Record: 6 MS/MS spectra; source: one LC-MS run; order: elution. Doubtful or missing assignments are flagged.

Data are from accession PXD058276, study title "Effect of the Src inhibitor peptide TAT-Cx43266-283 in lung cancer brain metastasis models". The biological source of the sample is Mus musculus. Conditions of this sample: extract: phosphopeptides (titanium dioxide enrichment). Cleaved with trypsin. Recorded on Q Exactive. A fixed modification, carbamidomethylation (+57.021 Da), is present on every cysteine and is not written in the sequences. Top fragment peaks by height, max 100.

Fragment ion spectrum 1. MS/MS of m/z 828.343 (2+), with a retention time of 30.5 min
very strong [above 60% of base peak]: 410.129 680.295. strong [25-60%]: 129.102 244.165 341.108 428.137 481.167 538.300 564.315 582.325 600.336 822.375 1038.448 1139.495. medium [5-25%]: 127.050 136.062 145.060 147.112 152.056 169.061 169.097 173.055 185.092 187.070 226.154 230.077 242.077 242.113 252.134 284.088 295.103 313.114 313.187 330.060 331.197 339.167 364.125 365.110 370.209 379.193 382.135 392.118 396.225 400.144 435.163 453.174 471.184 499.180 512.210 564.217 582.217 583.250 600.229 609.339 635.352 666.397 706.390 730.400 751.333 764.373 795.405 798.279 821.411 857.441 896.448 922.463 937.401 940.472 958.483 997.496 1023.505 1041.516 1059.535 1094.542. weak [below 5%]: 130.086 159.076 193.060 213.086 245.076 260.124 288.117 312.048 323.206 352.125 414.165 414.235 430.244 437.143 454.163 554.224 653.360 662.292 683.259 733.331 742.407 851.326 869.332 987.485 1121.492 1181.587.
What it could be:
1. EGDGSATTDAAPATS(+79.97)PK, 0.65
2. EGDGSATTDAAPAT(+79.97)SPK, 0.30
The peaks do not settle the modification site.
Protein: Neuromodulin (Gap43, P06837)
Peak labels for the first candidate: 147.112 (y1), 244.165 (y2), 512.210 (y4), 583.250 (y5), 680.295 (y6), 751.333 (y7), 822.375 (y8), 937.401 (y9), 1038.448 (y10), 1139.495 (y11), 187.070 (b2), 129.102 (y1-H2O), 130.086 (y1-NH3), 226.154 (y2-H2O), 313.187 (y3-H3PO4), 414.235 (y4-H3PO4), 582.325 (y6-H3PO4), 662.292 (y6-H2O), 653.360 (y7-H3PO4), 733.331 (y7-H2O), 940.472 (y10-H3PO4), 1041.516 (y11-H3PO4), 1121.492 (y11-H2O), 169.061 (b2-H2O), 284.088 (b3-H2O), 341.108 (b4-H2O), 428.137 (b5-H2O), 499.180 (b6-H2O), 600.229 (b7-H2O), 159.076 (a2), 230.077 (GDG internal), 242.113 (SAT-H2O internal), 260.124 (SAT internal), 288.117 (TDA internal), 437.143 (PATS(+79.97) internal)

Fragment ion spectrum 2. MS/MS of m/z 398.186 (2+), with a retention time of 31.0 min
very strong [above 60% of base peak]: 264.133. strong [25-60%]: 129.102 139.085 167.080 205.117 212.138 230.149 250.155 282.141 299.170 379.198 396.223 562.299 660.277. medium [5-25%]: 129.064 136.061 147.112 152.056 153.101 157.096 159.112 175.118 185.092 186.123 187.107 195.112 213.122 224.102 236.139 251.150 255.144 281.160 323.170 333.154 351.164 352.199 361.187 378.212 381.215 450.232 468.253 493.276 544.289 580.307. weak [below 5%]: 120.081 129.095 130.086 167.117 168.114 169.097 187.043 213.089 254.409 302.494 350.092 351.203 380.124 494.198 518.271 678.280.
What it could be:
1. KTS(+79.97)PPSV, 0.95
Share of listed intensity explained: 32%
Bonds covered: 4 of 6
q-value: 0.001
Protein: Puromycin-sensitive aminopeptidase (Npepps, Q11011)
Order taken from the database: K1-T2, S3-P4
Peak labels: 205.117 (y2), 230.149 (b2), 494.198 (b4), 678.280 (b6), 187.107 (y2-H2O), 381.215 (y4-H2O), 468.253 (y5-H3PO4), 212.138 (b2-H2O), 213.122 (b2-NH3), 299.170 (b3-H3PO4), 380.124 (b3-NH3), 396.223 (b4-H3PO4), 493.276 (b5-H3PO4), 580.307 (b6-H3PO4), 660.277 (b6-H2O)

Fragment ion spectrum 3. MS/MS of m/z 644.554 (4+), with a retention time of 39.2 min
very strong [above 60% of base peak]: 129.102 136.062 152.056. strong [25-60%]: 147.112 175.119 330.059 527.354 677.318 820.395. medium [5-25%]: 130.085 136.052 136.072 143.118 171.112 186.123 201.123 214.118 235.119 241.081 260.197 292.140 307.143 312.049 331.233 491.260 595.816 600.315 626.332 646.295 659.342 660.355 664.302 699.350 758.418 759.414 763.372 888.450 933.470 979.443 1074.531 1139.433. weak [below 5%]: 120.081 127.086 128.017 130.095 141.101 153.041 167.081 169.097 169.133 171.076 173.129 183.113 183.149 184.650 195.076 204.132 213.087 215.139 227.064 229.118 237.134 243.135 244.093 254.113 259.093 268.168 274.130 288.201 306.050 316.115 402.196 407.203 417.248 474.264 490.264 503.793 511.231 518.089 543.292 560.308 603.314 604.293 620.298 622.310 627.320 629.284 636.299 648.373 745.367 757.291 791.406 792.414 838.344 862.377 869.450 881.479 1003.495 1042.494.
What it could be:
1. GPHPSSTVGLEEDSGKESSS(+79.97)PVALK, 0.50
2. GPHPSSTVGLEEDSGKESS(+79.97)SPVALK, 0.20
3. GPHPSSTVGLEEDSGKES(+79.97)SSPVALK, 0.15
The peaks do not settle the modification site.
Protein: Pleckstrin homology domain-containing family G member 3 (Plekhg3, Q4VAC9)
Peak labels for the first candidate: 147.112 (y1), 260.197 (y2), 331.233 (y3), 527.354 (y5), 292.140 (b3), 664.302 (b7), 763.372 (b8), 820.395 (b9), 933.470 (b10), 129.102 (y1-H2O), 130.085 (y1-NH3), 979.443 (y9-H2O), 274.130 (b3-H2O), 646.295 (b7-H2O), 745.367 (b8-H2O), 127.086 (a2), 402.196 (SGKE internal)

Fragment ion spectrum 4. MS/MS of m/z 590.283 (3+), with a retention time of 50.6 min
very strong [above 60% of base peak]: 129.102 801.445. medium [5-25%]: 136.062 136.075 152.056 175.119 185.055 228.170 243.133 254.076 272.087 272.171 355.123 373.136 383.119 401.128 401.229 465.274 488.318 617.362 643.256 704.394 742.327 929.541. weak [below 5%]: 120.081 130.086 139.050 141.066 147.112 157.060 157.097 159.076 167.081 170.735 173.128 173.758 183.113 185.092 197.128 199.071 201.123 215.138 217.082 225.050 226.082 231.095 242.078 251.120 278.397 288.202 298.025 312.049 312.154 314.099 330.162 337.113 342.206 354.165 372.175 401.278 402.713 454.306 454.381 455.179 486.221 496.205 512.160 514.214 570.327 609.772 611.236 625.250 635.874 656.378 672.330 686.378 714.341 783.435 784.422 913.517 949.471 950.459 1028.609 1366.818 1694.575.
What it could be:
1. S(+79.97)DSELEVKPSESLLR, 0.80
2. SDS(+79.97)ELEVKPSESLLR, 0.20
The peaks do not settle the modification site.
Protein: Phosphatidate phosphatase LPIN2 (Lpin2, Q99PI5)
Peak labels for the first candidate: 175.119 (y1), 288.202 (y2), 488.318 (y4), 617.362 (y5), 704.394 (y6), 801.445 (y7), 401.229 (y7++), 929.541 (y8), 465.274 (y8++), 1028.609 (y9), 635.874 (y11++), 686.378 (y6-H2O), 783.435 (y7-H2O), 784.422 (y7-NH3), 570.327 (y10-H2O++), 185.055 (b2-H3PO4), 272.087 (b3-H3PO4), 401.128 (b4-H3PO4), 514.214 (b5-H3PO4), 643.256 (b6-H3PO4), 742.327 (b7-H3PO4), 157.097 (PS-CO internal), 167.081 (PS-H2O internal), 173.128 (SL-CO internal), 183.113 (SL-H2O internal), 185.092 (PS internal), 199.071 (SE-H2O internal), 201.123 (SL internal), 215.138 (EL-CO internal), 217.082 (SE internal), 228.170 (VK internal), 243.133 (EL internal), 354.165 (ELE-H2O internal), 372.175 (ELE internal)

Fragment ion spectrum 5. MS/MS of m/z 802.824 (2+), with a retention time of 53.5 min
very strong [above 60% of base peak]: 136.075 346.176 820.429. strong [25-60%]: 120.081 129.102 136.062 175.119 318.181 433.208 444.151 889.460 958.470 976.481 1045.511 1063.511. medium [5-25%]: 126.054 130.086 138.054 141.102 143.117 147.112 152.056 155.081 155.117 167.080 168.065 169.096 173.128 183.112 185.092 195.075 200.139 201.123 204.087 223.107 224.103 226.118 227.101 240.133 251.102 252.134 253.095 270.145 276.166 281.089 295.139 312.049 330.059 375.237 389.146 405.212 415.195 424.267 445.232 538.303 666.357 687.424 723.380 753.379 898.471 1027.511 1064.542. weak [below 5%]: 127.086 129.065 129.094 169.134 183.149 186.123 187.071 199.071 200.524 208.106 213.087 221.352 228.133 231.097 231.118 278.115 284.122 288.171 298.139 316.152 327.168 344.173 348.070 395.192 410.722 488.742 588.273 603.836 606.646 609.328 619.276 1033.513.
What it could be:
1. S(+79.97)LYSSS(+79.97)PGGAYVTR, 0.99
Share of listed intensity explained: 50%
Bonds covered: 10 of 13
Protein: Vimentin (Vim, P20152)
Order taken from the database: S1-L2, S4-S6
Peak labels: 175.119 (y1), 276.166 (y2), 375.237 (y3), 538.303 (y4), 609.328 (y5), 666.357 (y6), 723.380 (y7), 820.429 (y8), 410.722 (y8++), 281.089 (b2), 444.151 (b3), 889.460 (y9-H3PO4), 445.232 (y9-H3PO4++), 976.481 (y10-H3PO4), 488.742 (y10-H3PO4++), 1063.511 (y11-H3PO4), 183.112 (b2-H3PO4), 346.176 (b3-H3PO4), 433.208 (b4-H3PO4), 253.095 (a2), 127.086 (PG-CO internal), 129.065 (GA internal), 155.081 (PG internal), 173.128 (VT-CO internal), 201.123 (VT internal), 223.107 (YS-CO internal), 251.102 (YS internal), 136.075 (Y immonium)

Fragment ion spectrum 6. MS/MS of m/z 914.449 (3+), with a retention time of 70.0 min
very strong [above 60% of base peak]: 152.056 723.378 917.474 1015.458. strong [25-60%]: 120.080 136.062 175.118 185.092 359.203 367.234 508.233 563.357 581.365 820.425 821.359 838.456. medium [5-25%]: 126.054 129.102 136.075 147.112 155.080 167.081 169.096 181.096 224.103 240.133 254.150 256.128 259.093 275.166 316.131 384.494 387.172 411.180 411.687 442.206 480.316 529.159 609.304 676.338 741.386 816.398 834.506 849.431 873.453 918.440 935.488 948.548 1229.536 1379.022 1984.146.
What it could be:
1. TPGVLLPGVGGPSAFGMTSPPPPTS(+79.97)PSR, 0.85
2. TPGVLLPGVGGPSAFGMTSPPPPT(+79.97)SPSR, 0.05
The peaks do not settle the modification site.
Share of listed intensity explained: 60%
Bonds covered: 8 of 27
Protein: E1A-binding protein p400 (Ep400, Q8CHI8)
Order taken from the database: T1-G3, V4-L6, P7-V9, P12-S19, P22-S25, P26-S27
Peak labels for the first candidate: 175.118 (y1), 359.203 (y3), 821.359 (y7), 411.180 (y7++), 1015.458 (y9), 508.233 (y9++), 256.128 (b3), 581.365 (b6), 834.506 (b9), 948.548 (b11), 723.378 (y7-H3PO4), 820.425 (y8-H3PO4), 917.474 (y9-H3PO4), 181.096 (b2-H2O), 563.357 (b6-H2O), 155.080 (PG internal), 167.081 (PS-H2O internal), 185.092 (PS internal), 254.150 (PGV internal), 367.234 (PGVL internal), 480.316 (PGVLL internal), 120.080 (F immonium)